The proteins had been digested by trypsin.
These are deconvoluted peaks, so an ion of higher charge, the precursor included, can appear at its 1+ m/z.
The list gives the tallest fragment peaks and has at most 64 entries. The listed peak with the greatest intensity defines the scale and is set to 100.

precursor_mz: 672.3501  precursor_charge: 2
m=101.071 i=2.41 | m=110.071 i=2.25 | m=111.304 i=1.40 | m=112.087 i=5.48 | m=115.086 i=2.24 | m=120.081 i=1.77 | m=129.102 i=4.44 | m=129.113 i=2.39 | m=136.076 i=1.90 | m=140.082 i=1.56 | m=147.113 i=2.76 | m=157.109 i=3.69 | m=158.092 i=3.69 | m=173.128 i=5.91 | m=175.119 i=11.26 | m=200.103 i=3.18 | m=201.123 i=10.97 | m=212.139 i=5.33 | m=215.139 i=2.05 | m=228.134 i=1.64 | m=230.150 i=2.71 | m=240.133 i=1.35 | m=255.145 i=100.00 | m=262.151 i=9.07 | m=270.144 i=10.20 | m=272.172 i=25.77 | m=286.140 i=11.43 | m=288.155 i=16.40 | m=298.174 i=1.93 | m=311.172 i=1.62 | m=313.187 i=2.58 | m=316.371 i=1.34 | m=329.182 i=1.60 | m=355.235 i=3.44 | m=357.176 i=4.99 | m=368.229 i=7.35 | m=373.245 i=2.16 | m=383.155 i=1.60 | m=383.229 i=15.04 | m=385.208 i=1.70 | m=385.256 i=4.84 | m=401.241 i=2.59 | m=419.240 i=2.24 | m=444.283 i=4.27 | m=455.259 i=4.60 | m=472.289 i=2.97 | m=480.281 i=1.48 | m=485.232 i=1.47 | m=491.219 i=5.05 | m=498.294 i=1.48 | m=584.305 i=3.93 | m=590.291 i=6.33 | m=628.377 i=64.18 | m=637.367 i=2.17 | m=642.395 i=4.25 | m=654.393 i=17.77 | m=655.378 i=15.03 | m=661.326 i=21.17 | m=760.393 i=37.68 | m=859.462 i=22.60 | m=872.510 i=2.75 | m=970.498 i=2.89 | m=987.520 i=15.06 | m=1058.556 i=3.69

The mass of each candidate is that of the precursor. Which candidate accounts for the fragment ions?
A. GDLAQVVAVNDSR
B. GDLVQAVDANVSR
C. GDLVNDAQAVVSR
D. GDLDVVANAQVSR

A

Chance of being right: 99%
Labelled peaks:
imm. Q	101.071
imm. R-NH3	112.087
imm. R	129.113
y1-H2O	157.109
y1-NH3	158.092
y1	175.119
y2	262.151
b3	286.140
internal LAQ	313.187
a4	329.182
b4	357.176
b5	485.232
y4	491.219
b6	584.305
y5	590.291
y6	661.326
y7	760.393
y8	859.462
y9-NH3	970.498
y9	987.520
y10	1058.556